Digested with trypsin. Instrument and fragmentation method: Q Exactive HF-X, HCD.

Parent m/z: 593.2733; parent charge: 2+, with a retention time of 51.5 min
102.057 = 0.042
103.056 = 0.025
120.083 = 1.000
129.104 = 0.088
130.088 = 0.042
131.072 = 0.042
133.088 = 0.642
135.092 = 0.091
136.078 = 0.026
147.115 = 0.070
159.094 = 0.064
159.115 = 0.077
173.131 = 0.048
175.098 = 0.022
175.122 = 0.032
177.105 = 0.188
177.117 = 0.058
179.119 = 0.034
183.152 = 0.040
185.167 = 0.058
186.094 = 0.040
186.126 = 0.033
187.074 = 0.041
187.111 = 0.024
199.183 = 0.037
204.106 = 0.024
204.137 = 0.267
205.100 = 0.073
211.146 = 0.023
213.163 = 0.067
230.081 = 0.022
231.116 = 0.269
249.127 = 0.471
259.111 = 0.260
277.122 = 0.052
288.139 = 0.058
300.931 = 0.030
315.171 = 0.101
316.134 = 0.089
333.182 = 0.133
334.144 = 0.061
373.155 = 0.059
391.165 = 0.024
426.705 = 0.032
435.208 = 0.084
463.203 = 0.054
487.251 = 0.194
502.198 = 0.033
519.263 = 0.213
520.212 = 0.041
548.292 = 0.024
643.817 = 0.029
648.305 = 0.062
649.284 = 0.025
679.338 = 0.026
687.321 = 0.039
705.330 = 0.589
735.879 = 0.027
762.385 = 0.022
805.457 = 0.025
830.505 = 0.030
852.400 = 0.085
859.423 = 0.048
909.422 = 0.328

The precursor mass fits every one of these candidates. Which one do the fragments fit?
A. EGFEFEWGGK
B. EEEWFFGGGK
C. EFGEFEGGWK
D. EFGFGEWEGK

D. Matched ions (b and y): 6 for A, 2 for B, 6 for C and 11 for D.

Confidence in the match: 99%
Annotation: 147.115: y1; 204.137: y2; 333.182: y3; 519.263: y4; 648.305: y5; 705.330: y6; 852.400: y7; 426.705: y7++; 909.422: y8; 277.122: b2; 334.144: b3; 129.104: y1-H2O; 130.088: y1-NH3; 186.126: y2-H2O; 187.111: y2-NH3; 315.171: y3-H2O; 687.321: y6-H2O; 259.111: b2-H2O; 316.134: b3-H2O; 463.203: b4-H2O; 102.057: a1; 249.127: a2; 177.105: FG-CO internal; 187.074: GE internal; 205.100: FG internal; 373.155: GEW internal; 391.165: GFGE internal; 502.198: GEWE internal; 120.083: imm. F; 159.094: imm. W